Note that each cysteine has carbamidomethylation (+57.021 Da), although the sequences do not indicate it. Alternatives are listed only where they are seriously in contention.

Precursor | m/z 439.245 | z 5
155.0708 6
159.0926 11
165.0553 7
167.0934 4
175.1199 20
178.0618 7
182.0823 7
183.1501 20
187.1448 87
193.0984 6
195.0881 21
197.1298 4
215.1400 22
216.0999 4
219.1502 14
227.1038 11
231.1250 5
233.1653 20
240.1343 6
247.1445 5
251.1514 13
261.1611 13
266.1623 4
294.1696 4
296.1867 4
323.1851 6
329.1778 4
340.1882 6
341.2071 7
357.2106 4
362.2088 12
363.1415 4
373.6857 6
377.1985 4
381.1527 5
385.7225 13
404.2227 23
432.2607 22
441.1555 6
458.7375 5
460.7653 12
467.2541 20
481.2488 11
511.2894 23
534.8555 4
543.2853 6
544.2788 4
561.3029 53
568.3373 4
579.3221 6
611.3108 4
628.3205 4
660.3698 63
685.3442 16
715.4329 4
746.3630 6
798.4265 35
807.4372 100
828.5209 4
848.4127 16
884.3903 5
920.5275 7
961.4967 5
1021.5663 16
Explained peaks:
175.12 → y1+ +R
432.26 → y3+ +KE
561.30 → y4+ +E
660.37 → y5+ +V
807.44 → y6+ +F
404.22 → y6++
920.53 → y7+ +L
460.77 → y7++
1021.57 → y8+ +T
511.29 → y8++
266.16 → b2+ +KH
481.25 → b4+ +SQ
628.32 → b5+ +F
798.43 → b7+ +IG
961.50 → b8+ +Y
543.29 → y4-H2O+
544.28 → y4-NH3+
187.14 → internal IT-CO
197.13 → internal IT-H2O
215.14 → internal IT
216.10 → internal SQ
219.15 → internal FV-CO
233.17 → internal FI-CO
247.14 → internal FV
261.16 → internal FI
362.21 → internal TLF
Ranked matches:
  KHSQFIGYPITLFVEKER 99%
PTMs: none; Explained intensity: 67%; Cleavages seen: 12 of 17; Organism: Homo sapiens; Stretches of unproven order: K1-H2, S3-Q4, I6-G7, P9-I10, K16-E17

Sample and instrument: Sampled organism(s): Homo sapiens. Experimental condition: material: cultured colon cancer cells; method: Q Exactive LC-MS/MS. Cleavage enzyme: trypsin. The fragments were produced by HCD.